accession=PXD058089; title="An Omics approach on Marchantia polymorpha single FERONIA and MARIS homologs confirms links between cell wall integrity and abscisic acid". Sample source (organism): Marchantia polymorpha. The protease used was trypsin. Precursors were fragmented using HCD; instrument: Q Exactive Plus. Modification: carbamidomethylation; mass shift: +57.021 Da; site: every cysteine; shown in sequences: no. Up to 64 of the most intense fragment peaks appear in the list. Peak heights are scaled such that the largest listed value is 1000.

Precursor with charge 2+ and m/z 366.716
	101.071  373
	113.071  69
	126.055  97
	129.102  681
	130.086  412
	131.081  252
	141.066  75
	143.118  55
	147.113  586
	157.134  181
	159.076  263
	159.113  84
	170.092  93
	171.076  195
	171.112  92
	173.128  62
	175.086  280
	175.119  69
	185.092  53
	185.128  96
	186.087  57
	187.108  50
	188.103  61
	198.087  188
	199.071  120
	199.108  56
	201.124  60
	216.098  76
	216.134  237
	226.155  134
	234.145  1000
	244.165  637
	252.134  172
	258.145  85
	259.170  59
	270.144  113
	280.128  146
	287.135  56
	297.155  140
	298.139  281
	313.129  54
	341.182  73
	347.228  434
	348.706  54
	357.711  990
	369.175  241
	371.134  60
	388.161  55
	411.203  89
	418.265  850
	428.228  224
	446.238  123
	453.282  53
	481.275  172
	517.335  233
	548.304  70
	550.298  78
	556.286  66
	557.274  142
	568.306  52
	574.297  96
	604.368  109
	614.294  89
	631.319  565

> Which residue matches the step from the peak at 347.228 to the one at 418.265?
The difference is 71.037, which corresponds to alanine (A), residue mass 71.037.

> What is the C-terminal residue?
Lysine, symbol K.

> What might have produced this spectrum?
QSVALSK
Estimated confidence: high, 99%

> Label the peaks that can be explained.
101.071 a1, 129.102 y1-H2O, 130.086 y1-NH3, 143.118 int VA-CO, 147.113 y1, 157.134 int AL-CO, 159.113 int SV-CO, 171.112 int VA, 185.128 int AL, 187.108 int SV, 188.103 a2, 198.087 b2-H2O, 199.071 b2-NH3, 201.124 y4-NH3 2+, 216.098 b2, 216.134 y2-H2O, 234.145 y2, 258.145 int SVA, 259.170 y5 2+, 297.155 b3-H2O, 298.139 b3-NH3, 347.228 y3, 357.711 parent-H2O 2+, 369.175 b4-NH3, 418.265 y4, 481.275 b5-H2O, 517.335 y5, 568.306 b6-H2O, 604.368 y6

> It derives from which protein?
Clathrin heavy chain (AXG93_2402s1260, A0A176VTJ1), residues 1537 to 1543.

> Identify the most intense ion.
The peak at m/z 234.145 belongs to y2, i.e. the last 2 residues (SK), charge 1+.